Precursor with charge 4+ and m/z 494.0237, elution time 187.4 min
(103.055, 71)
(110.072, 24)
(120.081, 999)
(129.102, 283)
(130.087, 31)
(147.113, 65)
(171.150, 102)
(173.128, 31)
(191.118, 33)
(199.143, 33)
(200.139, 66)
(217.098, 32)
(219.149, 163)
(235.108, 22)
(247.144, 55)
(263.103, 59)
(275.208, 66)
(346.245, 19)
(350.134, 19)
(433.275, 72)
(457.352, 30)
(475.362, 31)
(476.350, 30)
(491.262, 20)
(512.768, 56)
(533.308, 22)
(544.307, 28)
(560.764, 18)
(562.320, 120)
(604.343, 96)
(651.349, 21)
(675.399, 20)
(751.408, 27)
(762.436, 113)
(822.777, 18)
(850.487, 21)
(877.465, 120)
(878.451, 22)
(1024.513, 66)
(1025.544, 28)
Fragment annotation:
  147.113 y1
  275.208 y2
  346.245 y3
  433.275 y4
  562.320 y5
  675.399 y6
  762.436 y7
  877.465 y8
  1024.513 y9
  512.768 y9(2+)
  491.262 b5
  604.343 b6
  751.408 b7
  850.487 b8
  129.102 y1-H2O
  130.087 y1-NH3
  544.307 y5-H2O
  191.118 a2
  171.150 internal-VV-CO
  199.143 internal-VV
  200.139 internal-AK
  219.149 internal-FV-CO
  235.108 internal-FD-CO
  247.144 internal-FV
  263.103 internal-FD
  350.134 internal-FDS
  120.081 imm. F
Hits:
* AFKGSIFVVFDSIESAKK [0.99]
Mods: none; Calculated monoisotopic mass: 1972.0670 Da; Error: -0.6 ppm; Organism: Homo sapiens; Neutral mass: 1972.066 Da; Order taken from the database: A1-S5

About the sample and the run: Organism of origin: Homo sapiens. Sample conditions: material: peripheral blood mononuclear cells; treatment: untreated control; extract: cytoplasmic proteins; method: LC-MS/MS, Q Exactive. The proteins underwent trypsin digestion. Fragmentation was carried out by HCD.